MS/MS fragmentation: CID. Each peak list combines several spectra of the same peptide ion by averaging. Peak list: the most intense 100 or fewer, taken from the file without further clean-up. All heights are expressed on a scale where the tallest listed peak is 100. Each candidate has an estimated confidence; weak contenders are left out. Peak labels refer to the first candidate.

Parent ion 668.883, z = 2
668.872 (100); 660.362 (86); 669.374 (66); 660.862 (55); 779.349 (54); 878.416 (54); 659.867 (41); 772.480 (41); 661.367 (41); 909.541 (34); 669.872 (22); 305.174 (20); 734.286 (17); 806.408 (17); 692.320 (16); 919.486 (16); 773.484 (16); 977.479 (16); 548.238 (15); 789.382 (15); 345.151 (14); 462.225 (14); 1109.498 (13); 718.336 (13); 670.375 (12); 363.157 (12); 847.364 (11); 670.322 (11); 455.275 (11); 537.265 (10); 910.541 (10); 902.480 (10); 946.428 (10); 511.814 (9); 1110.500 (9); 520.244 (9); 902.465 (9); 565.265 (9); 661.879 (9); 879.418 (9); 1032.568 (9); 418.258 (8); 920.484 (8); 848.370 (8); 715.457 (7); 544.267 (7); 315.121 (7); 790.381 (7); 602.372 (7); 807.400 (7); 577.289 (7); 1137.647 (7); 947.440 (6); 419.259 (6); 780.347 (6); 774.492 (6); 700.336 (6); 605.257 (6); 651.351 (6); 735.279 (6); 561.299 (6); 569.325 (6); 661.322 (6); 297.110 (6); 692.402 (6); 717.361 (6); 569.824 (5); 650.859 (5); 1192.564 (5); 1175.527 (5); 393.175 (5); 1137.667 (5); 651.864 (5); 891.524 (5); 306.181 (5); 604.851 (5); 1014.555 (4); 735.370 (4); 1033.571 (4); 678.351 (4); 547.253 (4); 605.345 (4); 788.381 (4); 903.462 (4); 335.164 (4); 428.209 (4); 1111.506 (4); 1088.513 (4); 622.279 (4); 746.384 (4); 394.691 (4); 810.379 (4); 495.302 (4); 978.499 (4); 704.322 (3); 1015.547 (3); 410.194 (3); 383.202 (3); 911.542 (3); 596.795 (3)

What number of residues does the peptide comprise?
13 residues long.

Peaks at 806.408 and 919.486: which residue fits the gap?
Measured gap 113.078 versus residue mass 113.084: a match to leucine or isoleucine (L/I).

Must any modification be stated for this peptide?
The answer is no.

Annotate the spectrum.
precursor++	668.872
precursor-NH3++	660.362
precursor++ iso1	669.374
precursor-NH3++ iso1	660.862
precursor-H2O++	659.867
y8	772.480
precursor-NH3++ iso2	661.367
y9	909.541
precursor++ iso2	669.872
y3	305.174
b8	806.408
b9	919.486
y8 iso1	773.484
b5-NH3	548.238
b8-NH3	789.382
b7-NH3	718.336
precursor++ iso3	670.375
y9++	455.275
a5	537.265
y9 iso1	910.541
b9-NH3	902.480
y10++	511.814
b5	565.265
precursor-NH3++ iso3	661.879
b10	1032.568
y4	418.258
b9 iso1	920.484
y7	715.457
b3	315.121
b8-NH3 iso1	790.381
y6	602.372
b8 iso1	807.400
y8 iso2	774.492
b6-NH3	605.257
y11++	569.325
b3-H2O	297.110
b7-H2O	717.361
y11++ iso1	569.824
y11	1137.667
y9-H2O	891.524
y3 iso1	306.181
y12++	604.851
b10-H2O	1014.555
b7	735.370
b10 iso1	1033.571
b5-H2O	547.253
y12++ iso1	605.345
b8-H2O	788.381
b4	428.209
b6	622.279
b8-H2O++	394.691
b10-H2O iso1	1015.547
b4-H2O	410.194
y9 iso2	911.542

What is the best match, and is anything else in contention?
QADLHGLAIISAK
Probability correct: 0.99

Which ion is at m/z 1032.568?
mz=1032.568; ion=b10; description=the first 10 residues (QADLHGLAII), charge 1+